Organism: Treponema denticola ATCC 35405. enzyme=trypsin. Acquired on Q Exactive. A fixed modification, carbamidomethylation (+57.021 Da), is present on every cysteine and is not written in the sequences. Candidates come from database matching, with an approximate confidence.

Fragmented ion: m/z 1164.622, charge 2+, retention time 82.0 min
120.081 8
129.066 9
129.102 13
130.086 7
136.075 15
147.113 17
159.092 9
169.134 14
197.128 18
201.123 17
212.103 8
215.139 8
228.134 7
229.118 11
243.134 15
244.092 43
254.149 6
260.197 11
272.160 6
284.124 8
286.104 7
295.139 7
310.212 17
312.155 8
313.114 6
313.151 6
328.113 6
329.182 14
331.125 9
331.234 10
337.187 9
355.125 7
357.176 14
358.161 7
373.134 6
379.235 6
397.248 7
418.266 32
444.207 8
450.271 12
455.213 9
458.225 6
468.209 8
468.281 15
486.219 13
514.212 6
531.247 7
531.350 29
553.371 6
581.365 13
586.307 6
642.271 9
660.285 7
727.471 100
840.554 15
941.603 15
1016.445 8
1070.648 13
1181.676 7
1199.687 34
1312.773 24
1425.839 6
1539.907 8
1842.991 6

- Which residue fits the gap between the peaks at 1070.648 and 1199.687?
  The step is 129.039; glutamate (E) has residue mass 129.043 and matches it.

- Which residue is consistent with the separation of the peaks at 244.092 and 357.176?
  Gap: 113.084 | Match: leucine or isoleucine (L/I) | Residue mass: 113.084

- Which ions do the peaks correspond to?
  147.113 (y1 +K) | 260.197 (y2 +L) | 331.234 (y3 +A) | 418.266 (y4 +S) | 531.350 (y5 +L) | 727.471 (y7 +PV) | 840.554 (y8 +L) | 941.603 (y9 +T) | 1070.648 (y10 +E) | 1199.687 (y11 +E) | 1312.773 (y12 +I) | 1539.907 (y14 +NL) | 1842.991 (y17 +SSE) | 129.066 (b2 +GA) | 244.092 (b3 +D) | 357.176 (b4 +L) | 486.219 (b5 +E) | 660.285 (b7 +SS) | 1016.445 (b10 +ENL) | 129.102 (y1-H2O) | 130.086 (y1-NH3) | 1181.676 (y11-H2O) | 468.209 (b5-H2O) | 642.271 (b7-H2O) | 329.182 (a4) | 458.225 (a5) | 169.134 (internal PV-CO) | 197.128 (internal PV) | 201.123 (internal LS) | 215.139 (internal TL) | 228.134 (internal NL) | 229.118 (internal DL) | 243.134 (internal LE) | 254.149 (internal LSA-H2O) | 272.160 (internal LSA) | 310.212 (internal LPV) | 313.114 (internal SEN-H2O) | 331.125 (internal SEN) | 358.161 (internal DLE) | 444.207 (internal SENL) | 468.281 (internal PVLSA) | 581.365 (internal PVLSAL)

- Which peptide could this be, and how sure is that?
  GADLESSENLIEETLPVLSALK - high, 90%

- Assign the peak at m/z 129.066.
  The peak at m/z 129.066 comes from b2, that is, the first 2 residues (GA), charge 1+.

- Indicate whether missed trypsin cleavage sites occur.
  None were missed.

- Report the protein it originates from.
  HEAT repeat domain-containing protein (TDE_1319, Q73N37), residues 255 to 276.

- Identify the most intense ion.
  The ion observed at m/z 727.471 is y7. It represents the last 7 residues (PVLSALK), charge 1+.